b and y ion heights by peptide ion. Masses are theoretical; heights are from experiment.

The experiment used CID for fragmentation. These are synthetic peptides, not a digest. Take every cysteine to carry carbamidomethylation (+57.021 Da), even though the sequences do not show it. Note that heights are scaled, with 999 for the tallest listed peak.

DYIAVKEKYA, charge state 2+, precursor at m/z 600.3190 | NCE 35
253.118,234 (y2)
279.098,621 (b2)
369.213,33 (y6++)
381.213,113 (y3)
392.182,384 (b3)
404.732,92 (y7++)
461.274,639 (y8++)
463.219,428 (b4)
474.263,8 (b8++)
510.256,167 (y4)
542.805,435 (y9++)
555.795,855 (b9++)
562.287,165 (b5)
638.351,599 (y5)
690.382,13 (b6)
737.419,479 (y6)
808.456,999 (y7)
819.425,149 (b7)
921.540,167 (y8)
947.520,351 (b8)
1110.583,2 (b9)

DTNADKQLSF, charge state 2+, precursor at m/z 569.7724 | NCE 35
166.086,104 (y1)
217.082,30 (b2)
253.118,494 (y2)
323.146,2 (b6++)
331.125,45 (b3)
366.202,70 (y3)
369.195,2 (y6++)
387.175,5 (b7++)
402.162,153 (b4)
443.717,78 (b8++)
461.735,101 (y8++)
487.233,925 (b9++)
494.261,48 (y4)
512.259,23 (y9++)
517.189,99 (b5)
622.356,80 (y5)
645.284,41 (b6)
737.383,293 (y6)
773.342,173 (b7)
808.420,101 (y7)
886.427,999 (b8)
922.463,110 (y8)
973.458,611 (b9)
1023.511,1 (y9)

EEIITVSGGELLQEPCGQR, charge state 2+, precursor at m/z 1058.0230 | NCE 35
360.199,27 (y3)
372.177,18 (b3)
485.261,14 (b4)
520.230,28 (y4)
586.308,22 (b5)
615.301,2 (y10++)
617.282,999 (y5)
643.812,17 (y11++)
672.322,4 (y12++)
685.377,72 (b6)
715.838,21 (y13++)
746.325,655 (y6)
765.372,13 (y14++)
772.409,16 (b7)
829.430,12 (b8)
872.438,77 (y16++)
874.384,465 (y7)
886.452,24 (b9)
928.980,10 (y17++)
987.468,299 (y8)
993.502,21 (y18++)
1015.494,120 (b10)
1100.552,177 (y9)
1128.578,98 (b11)
1229.594,68 (y10)
1241.662,123 (b12)
1286.616,79 (y11)
1343.637,167 (y12)
1369.721,229 (b13)
1430.669,398 (y13)
1498.764,303 (b14)
1529.738,52 (y14)
1595.816,4 (b15)
1630.785,81 (y15)
1743.869,10 (y16)
1755.847,3 (b16)
1812.868,3 (b17)
1940.927,14 (b18)

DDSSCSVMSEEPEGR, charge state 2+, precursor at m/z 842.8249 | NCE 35
318.093,15 (b3)
405.125,9 (b4)
458.236,864 (y4)
517.235,15 (y9++)
565.156,45 (b5)
587.278,600 (y5)
652.188,78 (b6)
716.321,288 (y6)
727.798,203 (y13++)
751.256,196 (b7)
785.311,95 (y14++)
803.353,785 (y7)
882.297,190 (b8)
934.393,999 (y8)
969.329,92 (b9)
1033.462,179 (y9)
1098.371,116 (b10)
1120.494,148 (y10)
1227.414,545 (b11)
1280.525,94 (y11)
1453.509,87 (b13)
1454.589,25 (y13)
1510.531,86 (b14)

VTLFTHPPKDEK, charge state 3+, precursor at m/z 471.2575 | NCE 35
147.113,20 (y1)
201.123,103 (b2)
260.142,3 (y4++)
276.155,91 (y2)
314.207,4 (b3)
350.195,23 (b6++)
357.195,46 (y6++)
391.182,64 (y3)
425.725,15 (y7++)
447.248,17 (b8++)
461.276,14 (b4)
476.248,20 (y8++)
511.295,12 (b9++)
549.783,248 (y9++)
562.324,8 (b5)
568.809,326 (b10++)
606.325,999 (y10++)
616.330,12 (y5)
633.330,189 (b11++)
656.848,303 (y11++)
699.382,16 (b6)
713.383,112 (y6)
796.435,7 (b7)
850.442,2 (y7)
893.488,1 (b8)
951.489,1 (y8)
1021.583,1 (b9)
1136.610,1 (b10)

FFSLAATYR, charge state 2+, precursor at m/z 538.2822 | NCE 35
175.119,17 (y1)
291.156,3 (y5++)
295.144,314 (b2)
338.182,73 (y2)
382.176,218 (b3)
391.214,14 (y7++)
439.230,133 (y3)
464.748,20 (y8++)
495.260,66 (b4)
510.267,395 (y4)
566.297,93 (b5)
581.304,453 (y5)
637.334,71 (b6)
694.388,147 (y6)
738.382,32 (b7)
781.420,999 (y7)
901.445,8 (b8)
928.489,21 (y8)

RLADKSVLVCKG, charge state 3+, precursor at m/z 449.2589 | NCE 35
171.118,11 (b3++)
204.134,74 (y2)
232.120,8 (y4++)
270.192,46 (b2)
292.679,48 (b5++)
336.195,187 (b6++)
338.197,32 (y6++)
341.230,133 (b3)
364.165,319 (y3)
381.713,47 (y7++)
385.730,229 (b7++)
442.272,24 (b8++)
456.257,436 (b4)
463.233,506 (y4)
491.806,129 (b9++)
503.273,3 (y9++)
538.792,8 (y10++)
571.821,158 (b10++)
576.317,999 (y5)
584.352,919 (b5)
595.334,24 (y11++)
635.869,71 (b11++)
671.383,46 (b6)
675.386,220 (y6)
762.418,150 (y7)
770.452,30 (b7)
883.536,4 (b8)
890.513,1 (y8)
982.604,2 (b9)
1005.540,1 (y9)
1076.577,1 (y10)

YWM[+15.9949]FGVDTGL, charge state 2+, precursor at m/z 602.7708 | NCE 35
189.123,39 (y2)
290.171,33 (y3)
350.150,12 (b2)
405.198,722 (y4)
497.185,136 (b3)
504.266,45 (y5)
561.288,70 (y6)
644.254,44 (b4)
701.275,40 (b5)
708.356,166 (y7)
800.344,999 (b6)
855.392,5 (y8)
915.371,54 (b7)
1016.418,59 (b8)
1041.471,3 (y9)
1073.440,77 (b9)